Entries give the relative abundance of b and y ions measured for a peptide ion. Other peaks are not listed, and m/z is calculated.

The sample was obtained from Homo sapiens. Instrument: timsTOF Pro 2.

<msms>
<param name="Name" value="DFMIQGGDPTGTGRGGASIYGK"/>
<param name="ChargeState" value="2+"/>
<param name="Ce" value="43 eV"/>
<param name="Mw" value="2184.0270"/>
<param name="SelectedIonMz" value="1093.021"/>
<mz>367.198 507.227 864.356 1321.686 1433.648</mz>
<y>100.0 46.5 82.6 45.3 48.8</y>
<assignment>"y3" "b4" "b8" "y14" "b14"</assignment>
</msms>

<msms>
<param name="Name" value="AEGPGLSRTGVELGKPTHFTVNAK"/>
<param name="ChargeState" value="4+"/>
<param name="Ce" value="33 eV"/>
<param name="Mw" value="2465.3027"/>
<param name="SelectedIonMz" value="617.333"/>
<mz>201.087 218.150 258.108 332.193 408.722 431.261 435.227 459.246 463.738 507.772 513.272 525.267 532.309 571.819 577.794 600.330 612.299 634.336 656.872 679.377 721.394 726.894 768.400 775.420 799.438 816.436 825.944 849.962 869.448 894.474 917.484 926.469 968.008 971.529 1014.537 1018.532 1025.537 1056.582 1068.066 1105.108 1142.632 1154.580 1199.653 1267.664 1312.737 1441.780 1452.781 1549.833</mz>
<y>25.8 24.9 25.4 13.8 25.3 16.1 28.2 17.1 21.8 87.0 20.4 8.8 44.5 20.1 11.2 55.4 3.5 18.7 19.6 60.5 32.9 30.4 13.3 18.7 45.5 26.6 27.0 19.4 9.5 6.7 38.7 12.8 18.2 20.1 100.0 7.6 3.8 14.9 18.2 10.9 13.7 9.3 17.0 13.5 12.3 9.5 11.8 12.8</y>
<assignment>"b2" "y2" "b3" "y3" "y7^2+" "y4" "b9^2+" "y8^2+" "b10^2+" "y9^2+" "b11^2+" "b6" "y5" "y10^2+" "b12^2+" "y11^2+" "b7" "b13^2+" "y12^2+" "y6" "y13^2+" "b15^2+" "b8" "b16^2+" "y15^2+" "y7" "b17^2+" "y16^2+" "b9" "b18^2+" "y8" "b10" "b19^2+" "y18^2+" "y9" "b20^2+" "b11" "y20^2+" "b21^2+" "y21^2+" "y10" "b12" "y11" "b13" "y12" "y13" "b15" "b16"</assignment>
</msms>

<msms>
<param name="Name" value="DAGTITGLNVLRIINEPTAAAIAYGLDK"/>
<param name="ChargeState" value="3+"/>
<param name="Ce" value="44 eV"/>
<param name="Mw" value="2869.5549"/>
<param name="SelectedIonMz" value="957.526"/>
<mz>345.140 432.245 458.225 547.298 559.272 595.309 595.824 606.341 616.294 662.883 666.346 729.378 779.430 843.421 850.467 921.504 942.489 965.044 992.541 1014.578 1046.573 1055.573 1071.599 1093.589 1138.634 1156.652 1190.642 1207.176 1263.718 1319.684 1324.758 1342.753 1433.727 1437.842 1551.885</mz>
<y>65.5 74.1 94.8 78.5 86.2 87.9 100.0 67.2 79.3 99.1 75.9 75.9 88.8 75.9 71.5 80.2 81.1 88.8 74.1 89.6 30.2 44.0 82.8 44.8 70.7 64.6 44.8 99.1 85.4 59.5 45.7 81.1 44.0 36.2 46.6</y>
<assignment>"b4" "y4" "b5" "y11^2+" "b6" "y5" "y12^2+" "b12^2+" "b7" "b13^2+" "y6" "b8" "y7" "b9" "y8" "y9" "b10" "y18^2+" "y10" "y19^2+" "b21^2+" "b11" "y20^2+" "y11" "b23^2+" "y22^2+" "y12" "y23^2+" "y24^2+" "y13" "b13" "y26^2+" "y14" "b14" "b15"</assignment>
</msms>

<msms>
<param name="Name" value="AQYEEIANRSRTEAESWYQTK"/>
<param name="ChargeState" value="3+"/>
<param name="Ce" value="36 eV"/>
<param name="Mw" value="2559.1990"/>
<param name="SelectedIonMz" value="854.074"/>
<mz>376.219 492.209 812.394 970.485 1011.469 1035.006 1093.001 1157.030 1207.554 1242.564</mz>
<y>71.4 60.9 51.1 100.0 57.1 63.9 85.0 21.8 42.8 56.4</y>
<assignment>"y3" "b4" "y6" "y16^2+" "b17^2+" "y17^2+" "b18^2+" "b19^2+" "b20^2+" "y10"</assignment>
</msms>

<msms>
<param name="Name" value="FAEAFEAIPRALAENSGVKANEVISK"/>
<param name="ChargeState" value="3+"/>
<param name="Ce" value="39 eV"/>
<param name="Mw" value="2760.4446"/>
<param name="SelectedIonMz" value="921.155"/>
<mz>234.145 348.155 419.193 446.297 760.420 893.495 942.021 998.563 1037.042 1098.603 1158.585 1308.177 1316.700</mz>
<y>64.9 62.1 52.5 40.9 30.7 78.8 70.8 44.5 100.0 39.4 77.4 37.2 49.6</y>
<assignment>"y2" "b3" "b4" "y4" "y7" "y17^2+" "y18^2+" "y19^2+" "b20^2+" "y21^2+" "b22^2+" "b25^2+" "b12"</assignment>
</msms>

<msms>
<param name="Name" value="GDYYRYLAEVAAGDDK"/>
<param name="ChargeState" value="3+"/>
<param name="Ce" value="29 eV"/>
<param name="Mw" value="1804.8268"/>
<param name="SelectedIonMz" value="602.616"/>
<mz>262.140 338.169 377.167 434.188 466.219 501.738 505.225 566.259 576.262 576.283 615.793 655.283 675.331 735.865 804.373 817.396 818.347 875.411 931.431 1002.468 1131.510 1230.579</mz>
<y>27.1 59.9 93.6 43.1 55.6 56.9 92.2 10.8 100.0 39.2 53.9 28.0 38.4 35.8 87.9 30.2 31.0 21.1 41.8 57.8 44.8 23.7</y>
<assignment>"y2" "y7^2+" "y3" "y4" "b7^2+" "b8^2+" "y5" "b9^2+" "y6" "y11^2+" "b10^2+" "b5" "y7" "y13^2+" "y8" "y14^2+" "b6" "y9" "b7" "b8" "b9" "b10"</assignment>
</msms>